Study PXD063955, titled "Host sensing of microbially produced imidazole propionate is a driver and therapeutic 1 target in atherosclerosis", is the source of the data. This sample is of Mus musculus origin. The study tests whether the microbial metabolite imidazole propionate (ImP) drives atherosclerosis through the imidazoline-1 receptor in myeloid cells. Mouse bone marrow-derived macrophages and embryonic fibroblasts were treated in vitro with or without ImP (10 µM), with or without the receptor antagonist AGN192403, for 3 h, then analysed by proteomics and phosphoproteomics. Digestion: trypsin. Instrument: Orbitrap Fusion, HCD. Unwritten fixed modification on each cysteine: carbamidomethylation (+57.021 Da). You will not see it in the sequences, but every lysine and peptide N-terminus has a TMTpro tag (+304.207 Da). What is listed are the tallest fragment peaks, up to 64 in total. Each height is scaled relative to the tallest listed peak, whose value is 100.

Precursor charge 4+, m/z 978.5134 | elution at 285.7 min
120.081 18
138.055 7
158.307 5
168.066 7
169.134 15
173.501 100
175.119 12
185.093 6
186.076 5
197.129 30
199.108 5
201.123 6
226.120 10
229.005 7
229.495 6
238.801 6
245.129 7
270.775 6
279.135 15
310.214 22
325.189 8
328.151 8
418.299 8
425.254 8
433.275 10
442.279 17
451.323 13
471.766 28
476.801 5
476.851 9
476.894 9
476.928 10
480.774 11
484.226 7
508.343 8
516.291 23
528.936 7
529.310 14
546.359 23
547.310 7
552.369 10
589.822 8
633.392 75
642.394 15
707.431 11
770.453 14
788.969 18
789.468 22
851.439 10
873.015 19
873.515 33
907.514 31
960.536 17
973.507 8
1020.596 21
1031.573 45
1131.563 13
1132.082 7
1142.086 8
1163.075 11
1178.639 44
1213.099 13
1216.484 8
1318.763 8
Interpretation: QLSPTEAFPVLVGDM[+15.9949]DNSGSLNAQVIHQLSPGLR
ID confidence: good
Also possible: n/a
Modifications: oxidation on M15 | Error: +0.7 ppm | Explained intensity: 41% | Bond coverage: 15 of 33 | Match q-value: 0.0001 | From protein: Mitochondrial import receptor subunit TOM40 homolog (Tomm40, Q9QYA2) | Measured neutral mass: 3910.024 Da
Fragment annotation: imm F at 120.081; y1 at 175.119; internal PVL at 310.214; internal PTE at 328.151; y4-NH3 at 425.254; b1 at 433.275; y4 at 442.279; y5 at 529.310; b2 at 546.359; b3 at 633.392; y6 at 642.394; y7 at 770.453; y8 at 907.514; b6 at 960.536; y9 at 1020.596; b7 at 1031.573; y22^2 at 1163.075; b8 at 1178.639; y12 at 1318.763